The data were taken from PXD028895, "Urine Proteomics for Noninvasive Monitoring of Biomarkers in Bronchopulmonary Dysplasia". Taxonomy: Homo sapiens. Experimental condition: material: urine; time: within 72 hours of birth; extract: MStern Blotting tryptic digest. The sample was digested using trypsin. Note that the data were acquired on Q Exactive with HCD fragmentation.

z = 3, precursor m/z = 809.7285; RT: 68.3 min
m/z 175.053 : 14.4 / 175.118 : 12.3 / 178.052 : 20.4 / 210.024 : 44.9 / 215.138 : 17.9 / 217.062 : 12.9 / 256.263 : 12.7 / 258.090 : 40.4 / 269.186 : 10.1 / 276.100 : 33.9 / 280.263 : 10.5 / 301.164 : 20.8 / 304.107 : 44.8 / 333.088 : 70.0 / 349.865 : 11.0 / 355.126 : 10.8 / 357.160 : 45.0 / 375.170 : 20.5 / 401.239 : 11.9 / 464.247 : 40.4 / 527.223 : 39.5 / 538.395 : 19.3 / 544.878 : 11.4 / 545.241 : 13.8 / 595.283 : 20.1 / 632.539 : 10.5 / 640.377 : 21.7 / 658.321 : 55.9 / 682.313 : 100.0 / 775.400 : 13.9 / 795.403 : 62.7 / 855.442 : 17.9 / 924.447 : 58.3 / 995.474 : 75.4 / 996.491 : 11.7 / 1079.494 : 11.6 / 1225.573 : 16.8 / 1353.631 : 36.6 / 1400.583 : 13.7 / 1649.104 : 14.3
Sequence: [Carbamyl]-MTVSTLVLGEGATEAEISMTSTR
Match probability: 0.90
Modifications: carbamylation on the N-terminus | Elemental formula: C99H171N27O39S2 | Theoretical neutral mass: 2426.1669 Da | Error: -1.3 ppm | Explained intensity: 61% | Backbone bonds with an ion: 13 of 22 | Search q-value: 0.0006 | Protein match: Protein AMBP (AMBP, P02760) | Neutral mass: 2426.164 Da
Fragment ions: 175.118 y1 +R | 464.247 y4 +TST | 595.283 y5 +M | 682.313 y6 +S | 795.403 y7 +I | 924.447 y8 +E | 995.474 y9 +A | 1225.573 y11 +TE | 1353.631 y13 +GA | 175.053 b1 +[Carbamyl]-M | 276.100 b2 +T | 375.170 b3 +V | 775.400 b7 | 258.090 b2-H2O | 357.160 b3-H2O | 545.241 b5-H2O | 658.321 b6-H2O | 215.138 internal-TL | 401.239 internal-VSTL